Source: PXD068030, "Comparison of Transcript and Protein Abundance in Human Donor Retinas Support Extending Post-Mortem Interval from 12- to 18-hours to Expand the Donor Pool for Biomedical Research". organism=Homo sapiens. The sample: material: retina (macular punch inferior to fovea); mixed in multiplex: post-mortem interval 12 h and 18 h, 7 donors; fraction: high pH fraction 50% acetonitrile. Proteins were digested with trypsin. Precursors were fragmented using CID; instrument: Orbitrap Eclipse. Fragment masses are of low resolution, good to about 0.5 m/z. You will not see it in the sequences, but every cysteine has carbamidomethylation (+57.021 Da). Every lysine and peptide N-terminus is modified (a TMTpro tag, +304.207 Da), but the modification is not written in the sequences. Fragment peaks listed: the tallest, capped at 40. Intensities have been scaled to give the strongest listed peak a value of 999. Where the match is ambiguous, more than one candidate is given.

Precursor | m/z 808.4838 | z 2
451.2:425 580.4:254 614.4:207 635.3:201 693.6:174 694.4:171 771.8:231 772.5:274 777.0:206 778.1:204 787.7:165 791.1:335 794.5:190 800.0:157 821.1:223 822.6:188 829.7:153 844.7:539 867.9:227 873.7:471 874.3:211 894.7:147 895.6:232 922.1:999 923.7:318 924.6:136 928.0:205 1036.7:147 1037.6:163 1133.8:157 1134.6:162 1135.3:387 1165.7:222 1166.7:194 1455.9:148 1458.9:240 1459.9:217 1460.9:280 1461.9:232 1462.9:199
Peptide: QFLETIEK (good, 95%)
PTMs: only the fixed ones | Elemental formula: C62[13C]14H124N12[15N]4O21 | Precursor error: +3.2 ppm | Source protein: Phosducin (PDC, P20941) | Location: 122-129 | Protein's organism: Homo sapiens | Neutral mass: 1614.953 Da | Residues the ladder does not order: Q1-L3, T5-E7
Marked peaks:
451.2 425 y1
580.4 254 b2 or y2
614.4 207 n/a
635.3 201 n/a
693.6 174 y3 or b3
694.4 171 n/a
771.8 231 n/a
772.5 274 n/a
777.0 206 n/a
778.1 204 n/a
787.7 165 n/a
791.1 335 n/a
794.5 190 y4
800.0 157 n/a
821.1 223 n/a
822.6 188 b4
829.7 153 n/a
844.7 539 n/a
867.9 227 n/a
873.7 471 n/a
874.3 211 n/a
894.7 147 n/a
895.6 232 n/a
922.1 999 n/a
923.7 318 y5
924.6 136 y5 isotope
928.0 205 n/a
1036.7 147 y6 or b6
1037.6 163 n/a
1133.8 157 n/a
1134.6 162 n/a
1135.3 387 n/a
1165.7 222 b7
1166.7 194 b7 isotope
1455.9 148 n/a
1458.9 240 n/a
1459.9 217 n/a
1460.9 280 n/a
1461.9 232 n/a
1462.9 199 n/a